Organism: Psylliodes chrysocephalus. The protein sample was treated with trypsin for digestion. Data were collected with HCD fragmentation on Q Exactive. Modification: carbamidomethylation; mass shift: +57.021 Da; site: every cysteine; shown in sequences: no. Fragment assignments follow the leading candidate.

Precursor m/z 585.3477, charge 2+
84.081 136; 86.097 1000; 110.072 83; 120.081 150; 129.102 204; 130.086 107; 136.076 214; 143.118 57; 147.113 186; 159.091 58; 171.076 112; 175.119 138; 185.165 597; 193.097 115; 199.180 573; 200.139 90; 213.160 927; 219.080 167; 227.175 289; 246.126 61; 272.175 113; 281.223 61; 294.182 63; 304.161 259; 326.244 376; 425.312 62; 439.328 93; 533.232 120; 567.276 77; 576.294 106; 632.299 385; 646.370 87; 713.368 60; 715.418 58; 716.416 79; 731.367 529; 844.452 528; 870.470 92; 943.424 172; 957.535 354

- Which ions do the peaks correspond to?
  175.119 -> y1, 304.161 -> y2, 533.232 -> y4, 632.299 -> y5, 731.367 -> y6, 844.452 -> y7, 957.535 -> y8, 213.160 -> b2, 326.244 -> b3, 439.328 -> b4, 185.165 -> a2, 199.180 -> internal LI-CO, 227.175 -> internal LI, 425.312 -> internal ILVV, 86.097 -> immonium L/I

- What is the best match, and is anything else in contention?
  VLILVVNDER
Assignment confidence: near certain, 99%

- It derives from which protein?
  Diphosphomevalonate decarboxylase (PSYICH_LOCUS6226, A0A9P0GBX9), residues 182 to 191.

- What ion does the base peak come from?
  For m/z 86.097, the assignment is immonium L/I: the immonium ion of leucine or isoleucine.

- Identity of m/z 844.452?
  m/z 844.452 represents y7, namely the last 7 residues (LVVNDER), charge 1+.

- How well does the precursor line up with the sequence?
  Taking 585.3481 as the calculated m/z, the error equals -0.6 ppm.